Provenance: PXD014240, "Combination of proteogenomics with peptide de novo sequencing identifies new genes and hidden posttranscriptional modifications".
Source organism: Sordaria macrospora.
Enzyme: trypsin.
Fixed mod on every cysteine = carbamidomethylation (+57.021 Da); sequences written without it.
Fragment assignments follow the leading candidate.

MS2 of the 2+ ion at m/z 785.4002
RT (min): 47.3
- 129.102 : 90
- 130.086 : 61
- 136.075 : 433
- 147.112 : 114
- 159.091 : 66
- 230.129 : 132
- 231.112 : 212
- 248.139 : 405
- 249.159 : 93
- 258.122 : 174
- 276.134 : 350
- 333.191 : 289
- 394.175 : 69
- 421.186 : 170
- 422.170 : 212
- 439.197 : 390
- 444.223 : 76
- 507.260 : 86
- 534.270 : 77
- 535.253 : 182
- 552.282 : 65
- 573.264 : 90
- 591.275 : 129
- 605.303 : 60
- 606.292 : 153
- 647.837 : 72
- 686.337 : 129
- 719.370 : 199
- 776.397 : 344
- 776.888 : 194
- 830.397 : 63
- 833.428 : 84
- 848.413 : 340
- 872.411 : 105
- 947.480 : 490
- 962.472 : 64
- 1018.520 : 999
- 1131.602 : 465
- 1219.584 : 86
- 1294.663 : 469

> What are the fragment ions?
147.112 y(1) +K | 333.191 y(2) +W | 591.275 y(4) +EE | 719.370 y(5) +K | 848.413 y(6) +E | 947.480 y(7) +V | 1018.520 y(8) +A | 1131.602 y(9) +I | 1294.663 y(10) +Y | 647.837 y(10)²⁺ | 276.134 b(2) +QF | 439.197 b(3) +Y | 552.282 b(4) +I | 129.102 y(1)-H2O | 130.086 y(1)-NH3 | 444.223 y(3)-H2O | 573.264 y(4)-H2O | 830.397 y(6)-H2O | 258.122 b(2)-H2O | 421.186 b(3)-H2O | 422.170 b(3)-NH3 | 534.270 b(4)-H2O | 535.253 b(4)-NH3 | 605.303 b(5)-H2O | 606.292 b(5)-NH3 | 248.139 a(2) | 776.397 p-H2O²⁺ | 776.888 p-NH3²⁺ | 136.075 Imm-Y | 159.091 Imm-W

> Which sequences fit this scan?
QFYIAVEKEEWK
Conf.: very high

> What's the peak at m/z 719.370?
Ion y(5) is the peak at m/z 719.370: the last 5 residues (KEEWK), charge 1+.

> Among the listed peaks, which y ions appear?
y1, y2, y4, y5, y6, y7, y8, y9 and y10.